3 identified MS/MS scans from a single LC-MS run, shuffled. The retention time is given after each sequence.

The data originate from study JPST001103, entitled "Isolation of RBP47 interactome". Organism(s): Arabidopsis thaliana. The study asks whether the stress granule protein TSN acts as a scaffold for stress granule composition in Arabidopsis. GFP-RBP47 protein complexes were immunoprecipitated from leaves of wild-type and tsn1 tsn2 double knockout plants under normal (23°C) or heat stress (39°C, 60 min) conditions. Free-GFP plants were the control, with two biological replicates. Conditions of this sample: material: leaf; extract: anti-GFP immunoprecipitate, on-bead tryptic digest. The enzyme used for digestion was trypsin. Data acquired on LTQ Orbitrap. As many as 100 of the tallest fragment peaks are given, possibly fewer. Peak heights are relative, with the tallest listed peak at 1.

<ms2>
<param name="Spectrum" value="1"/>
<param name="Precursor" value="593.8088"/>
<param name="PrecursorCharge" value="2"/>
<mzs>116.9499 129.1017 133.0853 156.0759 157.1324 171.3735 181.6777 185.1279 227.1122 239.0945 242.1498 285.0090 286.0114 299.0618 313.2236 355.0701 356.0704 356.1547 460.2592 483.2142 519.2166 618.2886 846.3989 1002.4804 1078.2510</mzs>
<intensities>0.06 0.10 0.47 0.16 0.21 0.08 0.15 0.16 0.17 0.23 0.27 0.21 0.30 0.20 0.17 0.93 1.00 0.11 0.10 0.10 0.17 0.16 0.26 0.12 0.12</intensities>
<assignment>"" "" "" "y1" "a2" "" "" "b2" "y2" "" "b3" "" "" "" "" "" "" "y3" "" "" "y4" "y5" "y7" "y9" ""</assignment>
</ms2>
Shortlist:
* LAGVLDVYEAH, probability 99%
Eluted at 78.6 min

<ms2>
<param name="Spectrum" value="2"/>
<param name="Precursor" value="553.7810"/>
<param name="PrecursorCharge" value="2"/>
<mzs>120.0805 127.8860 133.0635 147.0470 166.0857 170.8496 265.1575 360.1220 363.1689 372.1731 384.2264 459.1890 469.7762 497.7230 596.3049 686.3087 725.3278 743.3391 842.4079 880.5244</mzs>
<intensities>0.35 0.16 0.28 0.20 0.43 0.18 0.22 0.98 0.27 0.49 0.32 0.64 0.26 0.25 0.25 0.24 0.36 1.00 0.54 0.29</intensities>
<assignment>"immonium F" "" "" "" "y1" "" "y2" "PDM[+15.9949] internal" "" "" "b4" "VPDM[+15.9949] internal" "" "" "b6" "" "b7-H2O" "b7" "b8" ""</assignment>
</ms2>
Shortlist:
* QVGVPDM[+15.9949]VVF, probability 99%
Eluted at 105.4 min

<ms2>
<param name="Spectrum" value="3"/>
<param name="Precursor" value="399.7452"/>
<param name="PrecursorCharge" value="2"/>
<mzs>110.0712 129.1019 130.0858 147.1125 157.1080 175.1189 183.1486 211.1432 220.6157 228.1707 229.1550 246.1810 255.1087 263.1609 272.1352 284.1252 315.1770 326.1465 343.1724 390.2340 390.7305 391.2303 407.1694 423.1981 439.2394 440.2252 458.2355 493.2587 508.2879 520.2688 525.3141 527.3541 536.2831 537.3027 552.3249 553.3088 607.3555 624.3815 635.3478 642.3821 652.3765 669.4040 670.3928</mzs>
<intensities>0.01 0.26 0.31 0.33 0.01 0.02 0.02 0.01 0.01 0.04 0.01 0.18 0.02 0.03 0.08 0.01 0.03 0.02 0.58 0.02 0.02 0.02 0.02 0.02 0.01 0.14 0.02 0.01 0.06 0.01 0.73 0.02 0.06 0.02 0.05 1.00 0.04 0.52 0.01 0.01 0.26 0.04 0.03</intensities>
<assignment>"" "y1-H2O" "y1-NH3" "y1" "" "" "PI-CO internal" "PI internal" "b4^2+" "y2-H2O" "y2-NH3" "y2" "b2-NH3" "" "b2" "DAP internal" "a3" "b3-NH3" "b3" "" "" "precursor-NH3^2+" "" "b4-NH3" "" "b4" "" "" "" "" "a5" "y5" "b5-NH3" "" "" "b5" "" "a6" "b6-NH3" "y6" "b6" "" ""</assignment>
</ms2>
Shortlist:
* RDAPIVK, probability 99%
Eluted at 30.0 min